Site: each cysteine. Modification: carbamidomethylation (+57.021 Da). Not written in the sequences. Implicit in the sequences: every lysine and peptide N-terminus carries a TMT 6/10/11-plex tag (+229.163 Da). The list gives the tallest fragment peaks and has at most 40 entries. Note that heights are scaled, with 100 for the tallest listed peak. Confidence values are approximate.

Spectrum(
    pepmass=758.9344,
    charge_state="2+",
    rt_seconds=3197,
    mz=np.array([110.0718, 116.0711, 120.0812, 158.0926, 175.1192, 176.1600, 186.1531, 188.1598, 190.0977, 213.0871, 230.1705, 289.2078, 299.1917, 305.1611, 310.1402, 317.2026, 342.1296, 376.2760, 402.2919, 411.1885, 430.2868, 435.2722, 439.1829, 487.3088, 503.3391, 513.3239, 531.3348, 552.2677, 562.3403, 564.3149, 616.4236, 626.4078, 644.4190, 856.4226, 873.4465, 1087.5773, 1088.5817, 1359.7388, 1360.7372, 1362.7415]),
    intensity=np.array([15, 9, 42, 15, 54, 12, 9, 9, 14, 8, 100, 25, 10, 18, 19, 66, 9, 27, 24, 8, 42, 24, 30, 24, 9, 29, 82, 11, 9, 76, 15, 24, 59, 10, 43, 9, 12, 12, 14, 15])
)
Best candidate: SITLPPDEIFR
Confidence: 99%
PTMs: only the fixed ones; Theoretical neutral mass: 1515.8500 Da; Precursor error: +2.8 ppm; Cleavages seen: 7 of 10; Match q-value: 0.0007; Species: Mus musculus; Neutral mass: 1515.854 Da; Residues whose order the peaks leave open: P5-D7, I9-F10
Ion assignments:
120.08: immonium F
158.09: y_1-NH3
175.12: y_1
213.09: int. PD
230.17: cleaved tag
289.21: a_1
305.16: y_2-NH3
310.14: int. PPD
317.20: b_1
342.13: int. PDE
402.29: a_2
430.29: b_2
435.27: y_3
439.18: int. PPDE
503.34: a_3
513.32: b_3-H2O
531.33: b_3
552.27: int. PPDEI
564.31: y_4
616.42: a_4
626.41: b_4-H2O
644.42: b_4
856.42: y_7-NH3
873.45: y_7
1087.58: y_9
1088.58: y_9+i

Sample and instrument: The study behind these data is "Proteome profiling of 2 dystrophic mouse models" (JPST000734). The biological source of the sample is Mus musculus. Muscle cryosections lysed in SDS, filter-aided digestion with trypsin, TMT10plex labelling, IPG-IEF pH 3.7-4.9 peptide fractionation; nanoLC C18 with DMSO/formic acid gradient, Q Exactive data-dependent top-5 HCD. Conditions of this sample: strain: C57BL/6 background; material: tibialis anterior muscle; health: mixed: healthy and Duchenne muscular dystrophy models; multiplexed genotypes: wild type, mdx, mdx52 (3 mice each); fraction: IEF fraction 42. The protein sample was treated with trypsin for digestion. Spectra were recorded on Q Exactive using HCD fragmentation.